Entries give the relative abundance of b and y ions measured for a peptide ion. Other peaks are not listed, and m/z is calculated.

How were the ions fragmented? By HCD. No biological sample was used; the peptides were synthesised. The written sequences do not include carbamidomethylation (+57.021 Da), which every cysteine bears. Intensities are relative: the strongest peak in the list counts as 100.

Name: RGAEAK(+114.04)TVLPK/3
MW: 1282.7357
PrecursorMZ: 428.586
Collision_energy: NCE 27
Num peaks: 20
147.113 13 y1
244.166 100 y2
279.186 2 y5++
285.167 6 b3
357.250 28 y3
364.196 13 b6++
400.255 7 y6++
414.210 29 b4
414.720 6 b7++
435.774 4 y7++
456.318 18 y4
464.254 8 b8++
485.247 27 b5
520.796 7 b9++
557.366 61 y5
569.322 2 b10++
727.385 9 b6
799.504 3 y6
828.432 3 b7
927.501 4 b8

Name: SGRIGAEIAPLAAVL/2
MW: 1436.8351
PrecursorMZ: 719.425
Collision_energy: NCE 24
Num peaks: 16
132.102 1 y1
231.170 11 y2
302.207 2 y3
373.245 1 y4
428.238 2 b9++
476.764 4 b10++
533.306 9 b11++
568.825 49 b12++
583.381 9 y6
604.343 100 b13++
653.878 30 b14++
784.431 4 b8
855.468 16 b9
1065.605 3 b11
1136.642 5 b12
1207.679 15 b13

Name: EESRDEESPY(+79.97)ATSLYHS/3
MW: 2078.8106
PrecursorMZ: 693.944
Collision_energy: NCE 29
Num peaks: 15
106.050 1 y1
243.109 15 y2
406.172 3 y3
438.173 2 b7++
559.731 100 y9++
603.247 14 y10++
606.288 6 y5
617.253 2 b5
707.336 10 y6
778.373 10 y7
875.338 16 b7
911.370 2 y15++
962.370 43 b8
1021.403 3 y8
1118.455 10 y9

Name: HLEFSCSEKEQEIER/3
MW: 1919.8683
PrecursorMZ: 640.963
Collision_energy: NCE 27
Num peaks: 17
175.119 19 y1
251.150 69 b2
380.193 6 b3
417.246 12 y3
466.246 19 y7++
527.261 6 b4
546.288 12 y4
624.272 12 b10++
654.298 12 y10++
674.347 25 y5
697.814 19 y11++
771.349 31 y12++
803.389 38 y6
835.870 100 y13++
892.412 62 y14++
931.484 12 y7
990.399 12 b8

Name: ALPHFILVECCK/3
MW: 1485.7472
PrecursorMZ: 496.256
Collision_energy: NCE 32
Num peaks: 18
147.113 21 y1
185.128 37 b2
282.181 2 b3
307.143 38 y2
348.146 3 y5++
419.240 5 b4
467.174 59 y3
566.309 28 b5
596.217 100 y4
603.294 52 y9++
651.820 43 y10++
679.393 54 b6
695.285 74 y5
792.477 25 b7
808.369 46 y6
921.453 43 y7
1068.522 73 y8
1205.581 3 y9

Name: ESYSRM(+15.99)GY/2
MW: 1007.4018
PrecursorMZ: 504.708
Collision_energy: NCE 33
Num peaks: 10
182.081 36 y1
217.082 9 b2
239.103 16 y2
386.138 6 y3
396.671 13 y6++
542.239 30 y4
629.271 100 y5
792.334 40 y6
827.335 3 b7
879.367 9 y7